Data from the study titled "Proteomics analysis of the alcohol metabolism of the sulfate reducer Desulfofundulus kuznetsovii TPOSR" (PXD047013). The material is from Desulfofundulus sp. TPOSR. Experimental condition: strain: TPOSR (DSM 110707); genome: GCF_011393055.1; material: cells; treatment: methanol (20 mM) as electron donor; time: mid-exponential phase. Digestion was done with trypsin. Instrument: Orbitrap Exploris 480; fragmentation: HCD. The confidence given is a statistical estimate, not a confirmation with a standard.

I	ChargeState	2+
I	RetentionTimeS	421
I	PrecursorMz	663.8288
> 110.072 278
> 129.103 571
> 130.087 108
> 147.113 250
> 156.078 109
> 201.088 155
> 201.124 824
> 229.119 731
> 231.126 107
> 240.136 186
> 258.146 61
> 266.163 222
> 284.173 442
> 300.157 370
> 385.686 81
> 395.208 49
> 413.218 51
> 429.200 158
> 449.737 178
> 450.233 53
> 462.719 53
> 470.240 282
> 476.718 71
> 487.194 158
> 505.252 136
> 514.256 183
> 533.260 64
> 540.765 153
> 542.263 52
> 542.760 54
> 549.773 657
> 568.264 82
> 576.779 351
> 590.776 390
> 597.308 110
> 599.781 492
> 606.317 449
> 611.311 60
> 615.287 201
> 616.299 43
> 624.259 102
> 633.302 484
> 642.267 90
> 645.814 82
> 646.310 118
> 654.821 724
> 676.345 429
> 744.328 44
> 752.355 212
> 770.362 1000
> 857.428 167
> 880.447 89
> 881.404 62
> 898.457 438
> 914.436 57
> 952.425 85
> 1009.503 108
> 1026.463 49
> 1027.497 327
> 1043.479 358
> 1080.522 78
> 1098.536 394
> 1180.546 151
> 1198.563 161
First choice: DLAEKHYGEHK
Confidence in the match: 99%
Modifications: none; Chemical formula: C58H87N17O19; Calculated monoisotopic mass: 1325.6364 Da; Intensity explained: 84%; Bonds covered: 10 of 10; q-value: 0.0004
Peak labels: 147.11 [y1] | 284.17 [y2] | 413.22 [y3] | 470.24 [y4] | 633.30 [y5] | 770.36 [y6] | 385.69 [y6++] | 898.46 [y7] | 449.74 [y7++] | 1027.50 [y8] | 514.26 [y8++] | 1098.54 [y9] | 549.77 [y9++] | 606.32 [y10++] | 229.12 [b2] | 300.16 [b3] | 429.20 [b4] | 857.43 [b7] | 914.44 [b8] | 1043.48 [b9] | 1180.55 [b10] | 590.78 [b10++] | 129.10 [y1-H2O] | 130.09 [y1-NH3] | 266.16 [y2-H2O] | 395.21 [y3-H2O] | 615.29 [y5-H2O] | 752.36 [y6-H2O] | 880.45 [y7-H2O] | 505.25 [y8-H2O++] | 1080.52 [y9-H2O] | 540.77 [y9-H2O++] | 597.31 [y10-H2O++] | 676.35 [b6-H2O] | 1026.46 [b9-NH3] | 201.12 [a2] | 654.82 [precursor-H2O++] | 201.09 [internal AE] | 240.14 [internal EK-H2O] | 258.15 [internal EK] | 487.19 [internal HYGE] | 110.07 [immonium H]